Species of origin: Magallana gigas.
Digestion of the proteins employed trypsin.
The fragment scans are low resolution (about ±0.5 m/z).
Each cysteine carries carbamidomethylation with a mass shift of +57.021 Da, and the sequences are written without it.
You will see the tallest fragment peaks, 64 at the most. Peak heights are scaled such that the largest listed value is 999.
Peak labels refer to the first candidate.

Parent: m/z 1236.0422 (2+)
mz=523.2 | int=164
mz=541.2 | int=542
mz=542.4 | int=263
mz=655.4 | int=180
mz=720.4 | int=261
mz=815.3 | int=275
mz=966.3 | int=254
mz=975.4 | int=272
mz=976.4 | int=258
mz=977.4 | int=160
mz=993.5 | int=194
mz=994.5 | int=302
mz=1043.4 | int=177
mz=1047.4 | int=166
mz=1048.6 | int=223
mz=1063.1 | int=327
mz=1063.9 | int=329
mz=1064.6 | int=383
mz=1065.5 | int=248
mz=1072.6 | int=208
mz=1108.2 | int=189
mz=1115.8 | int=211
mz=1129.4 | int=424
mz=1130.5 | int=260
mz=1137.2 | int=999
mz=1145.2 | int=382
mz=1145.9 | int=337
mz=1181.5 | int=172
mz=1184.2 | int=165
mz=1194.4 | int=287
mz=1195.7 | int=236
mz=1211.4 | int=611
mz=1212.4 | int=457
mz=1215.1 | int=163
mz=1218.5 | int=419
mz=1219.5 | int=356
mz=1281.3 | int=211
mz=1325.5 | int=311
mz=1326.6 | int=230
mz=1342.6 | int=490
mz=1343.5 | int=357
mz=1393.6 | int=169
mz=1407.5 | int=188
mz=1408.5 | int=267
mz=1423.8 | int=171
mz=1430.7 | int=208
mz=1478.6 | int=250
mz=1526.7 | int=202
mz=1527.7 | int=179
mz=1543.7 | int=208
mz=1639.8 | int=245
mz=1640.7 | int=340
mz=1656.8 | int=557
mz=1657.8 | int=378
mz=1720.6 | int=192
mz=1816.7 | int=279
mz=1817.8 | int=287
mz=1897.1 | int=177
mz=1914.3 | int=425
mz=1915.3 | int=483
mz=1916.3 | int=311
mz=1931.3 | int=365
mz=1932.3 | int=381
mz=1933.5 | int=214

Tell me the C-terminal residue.
It is tyrosine (Y).

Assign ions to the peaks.
y4 at 541.2 | y5 +N at 655.4 | y6 +C at 815.3 | y9 +SNI at 1129.4 | y11 +FM at 1407.5 | y12 +A at 1478.6 | y18^2 at 1115.8 | b8 at 993.5 | b9 +A at 1064.6 | b11 +FM at 1342.6 | b13 +SN at 1543.7 | b14 +I at 1656.8 | b15 +C at 1816.7 | y4-18 at 523.2 | b8-18 at 975.4 | b9-17 at 1047.4 | b14-17 at 1639.8 | y4 iso1 at 542.4 | b9 iso1 at 1065.5 | y9 iso1 at 1130.5 | b11 iso1 at 1343.5 | b14 iso1 at 1657.8

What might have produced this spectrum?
{"QLHEQELDAFMSNICNPDFY": 0.90}

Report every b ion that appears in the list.
b8, b9, b11, b13, b14 and b15.

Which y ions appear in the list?
y4, y5, y6, y9, y11, y12 and y18.